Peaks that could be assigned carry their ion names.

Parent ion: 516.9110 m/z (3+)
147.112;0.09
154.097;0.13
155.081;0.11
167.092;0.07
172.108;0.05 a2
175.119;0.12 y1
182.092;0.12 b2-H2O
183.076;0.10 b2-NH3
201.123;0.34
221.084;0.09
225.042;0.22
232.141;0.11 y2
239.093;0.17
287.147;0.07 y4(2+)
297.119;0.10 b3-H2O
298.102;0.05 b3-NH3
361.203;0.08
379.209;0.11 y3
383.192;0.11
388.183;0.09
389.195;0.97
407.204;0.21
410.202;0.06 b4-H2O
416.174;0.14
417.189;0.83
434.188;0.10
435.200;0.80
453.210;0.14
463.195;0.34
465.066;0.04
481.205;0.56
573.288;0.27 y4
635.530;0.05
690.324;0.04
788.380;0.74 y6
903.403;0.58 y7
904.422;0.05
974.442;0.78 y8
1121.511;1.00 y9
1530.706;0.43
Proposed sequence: QADIFADSQH(+57.02)FGR, 90%
Modified residues: carbamidomethylation on H10 | Chemical formula: C67H97N21O22 | Error: -0.3 ppm | Share of listed intensity explained: 41% | Backbone bonds with an ion: 8 of 12 | Protein match: Probable methylcrotonoyl-CoA carboxylase beta chain, mitochondrial (mccc-2, P34385) | Location: 226-238 | Observed mass: 1547.711 Da | Residues whose order the peaks leave open: Q1-I4, S8-Q9

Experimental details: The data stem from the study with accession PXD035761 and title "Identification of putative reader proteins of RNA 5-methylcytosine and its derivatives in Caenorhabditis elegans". The specimen is from Caenorhabditis elegans. RNA pulldown study to find proteins that read 5-methylcytosine (m5C) and its oxidised derivatives (hm5C, hm5Cm, f5C) in C. elegans. Biotinylated RNA baits carrying modified cytosines in single-strand, double-strand and loop contexts were incubated with whole-worm lysates from gravid adults, with beads-only and unmodified-C baits as controls, in biological triplicate. Experimental condition: material: whole worm lysate, RNA bait pulldown; time: gravid adult; medium: NGM plates with E. coli HB101. The enzyme used for digestion was trypsin. Spectra from Q Exactive. The peak lists were processed by MaxQuant, which moves fragments of known charge to their 1+ m/z.